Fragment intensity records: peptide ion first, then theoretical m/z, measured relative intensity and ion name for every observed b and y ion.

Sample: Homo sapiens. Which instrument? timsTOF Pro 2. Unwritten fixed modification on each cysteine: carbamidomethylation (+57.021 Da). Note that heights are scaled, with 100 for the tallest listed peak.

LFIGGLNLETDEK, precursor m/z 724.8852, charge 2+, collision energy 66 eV
261.160	38	b2
276.155	22	y2
391.182	16	y3
488.287	6	b5
492.230	30	y4
601.371	3	b6
621.273	58	y5
715.414	7	b7
734.357	35	y6
848.400	36	y7
957.540	4	b9
961.484	13	y8
1018.505	37	y9
1075.527	100	y10
1173.615	2	b11
1188.611	37	y11
1335.679	2	y12

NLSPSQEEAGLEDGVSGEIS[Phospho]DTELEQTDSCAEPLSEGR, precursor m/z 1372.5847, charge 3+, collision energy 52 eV
175.119	79	y1
228.134	45	b2
232.140	18	y2
361.183	15	y3
448.215	85	y4
627.310	15	b6
658.352	100	y6
725.317	23	y13²⁺
756.352	13	b7
787.394	30	y7
846.381	13	y15²⁺
858.432	39	y8
885.395	42	b8
956.432	12	b9
1013.453	44	b10
1018.462	45	y9
1102.438	15	y19²⁺
1105.494	45	y10
1126.537	23	b11
1220.521	33	y11
1223.502	22	y21²⁺
1255.580	27	b12
1321.569	38	y12
1370.607	10	b13
1373.573	30	y25²⁺
1427.629	22	b14
1449.627	29	y13
1526.697	26	b15
1578.670	13	y14
1580.661	21	y29²⁺
1613.729	15	b16
1670.750	26	b17
1691.754	22	y15
1799.793	14	b18
1820.797	7	y16
1912.877	33	b19
1921.844	20	y17

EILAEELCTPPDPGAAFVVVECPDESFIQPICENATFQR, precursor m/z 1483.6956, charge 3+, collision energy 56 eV
175.119	86	y1
303.178	54	y2
356.218	62	b3
427.255	25	b4
450.246	38	y3
551.294	17	y4
556.298	41	b5
618.296	44	y10²⁺
622.331	18	y5
685.340	63	b6
736.374	41	y6
798.424	33	b7
865.416	41	y7
958.455	52	b8
1025.447	51	y8
1026.478	46	y17²⁺
1059.503	35	b9
1138.531	55	y9
1220.549	43	y20²⁺
1235.584	100	y10
1363.642	21	y11
1476.726	18	y12
1541.226	31	y27²⁺
1593.746	42	b15
1623.795	40	y13
1695.792	28	y30²⁺
1710.827	29	y14
1839.869	49	y15
1910.920	33	b18
1954.896	34	y16

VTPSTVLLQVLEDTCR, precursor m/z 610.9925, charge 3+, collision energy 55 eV
298.176	57	b3
385.208	37	b4
436.197	67	y3
551.224	34	y4
680.267	36	y5
698.408	40	b7
793.351	100	y6
892.419	42	y7
1020.478	14	y8
1133.562	36	y9

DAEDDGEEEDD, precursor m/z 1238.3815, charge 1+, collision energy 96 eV
187.071	93	b2
316.114	31	b3
431.141	61	b4
507.157	24	y4
546.168	45	b5
603.189	61	b6
732.232	100	b7
808.248	22	y7
861.274	98	b8
923.275	22	y8
990.317	57	b9
1105.344	50	b10

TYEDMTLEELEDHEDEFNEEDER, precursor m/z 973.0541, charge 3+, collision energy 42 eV
175.119	66	y1
265.118	72	b2
304.162	100	y2
394.161	78	b3
419.188	38	y3
509.188	56	b4
548.231	67	y4
640.228	33	b5
656.252	10	y10²⁺
677.274	33	y5
724.782	47	y11²⁺
741.276	43	b6
782.295	26	y12²⁺
791.317	53	y6
846.816	33	y13²⁺
854.360	6	b7
868.354	37	b14²⁺
903.358	47	y14²⁺
938.385	40	y7
967.880	39	y15²⁺
1032.401	32	y16²⁺
1067.428	51	y8
1088.943	33	y17²⁺
1112.445	5	b9
1139.467	22	y18²⁺
1182.455	46	y9
1185.466	25	b19²⁺
1204.987	41	y19²⁺
1262.501	20	y20²⁺
1307.500	5	b21²⁺
1311.497	69	y10
1327.022	23	y21²⁺
1408.554	22	y22²⁺
1448.556	53	y11
1469.599	23	b12
1563.583	35	y12
1692.626	63	y13
1805.710	15	y14
1850.727	5	b15
1934.752	20	y15
1979.770	23	b16

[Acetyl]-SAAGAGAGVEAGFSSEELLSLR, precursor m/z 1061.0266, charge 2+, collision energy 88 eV
201.087	40	b2
272.124	43	b3
288.203	41	y2
329.146	52	b4
375.235	42	y3
400.183	47	b5
457.204	81	b6
488.319	97	y4
528.241	48	b7
585.263	33	b8
601.403	25	y5
684.331	47	b9
730.446	36	y6
813.374	61	b10
859.488	6	y7
884.411	33	b11
946.520	44	y8
1033.552	42	y9
1088.501	23	b13
1180.621	23	y10
1237.642	30	y11
1308.679	44	y12
1437.722	100	y13
1536.790	5	y14
1593.812	25	y15
1664.849	15	y16
1721.870	24	y17

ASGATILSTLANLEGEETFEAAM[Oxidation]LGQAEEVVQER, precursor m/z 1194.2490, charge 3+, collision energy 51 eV
175.119	7	y1
388.183	34	b5
432.220	53	y3
531.289	32	y4
614.351	34	b7
630.357	100	y5
701.383	24	b8
759.400	34	y6
888.442	17	y7
959.479	41	y8
986.552	39	b11
1087.538	38	y9
1144.559	14	y10
1257.643	42	y11
1404.679	47	y12
1475.716	12	y13
1528.785	28	b16
1546.753	13	y14
1675.796	18	y15
1758.876	6	b18
1822.864	20	y16

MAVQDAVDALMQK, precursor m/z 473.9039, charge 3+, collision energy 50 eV
203.085	84	b2
275.171	59	y2
302.153	54	b3
406.212	62	y3
430.212	29	b4
519.296	100	y4
545.239	28	b5
590.333	33	y5
705.360	30	y6
875.466	48	y8

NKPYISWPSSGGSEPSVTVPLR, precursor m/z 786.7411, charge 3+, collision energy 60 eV
243.145	49	b2
385.256	35	y3
434.766	63	y8²⁺
503.261	25	b4
585.372	12	y5
684.440	23	y6
703.377	27	b6
735.383	100	y15²⁺
771.472	7	y7
868.525	32	y8
889.457	38	b7
997.568	26	y9
1084.600	10	y10
1160.573	27	b10
1198.643	6	y12
1274.616	13	b12
1469.759	13	y15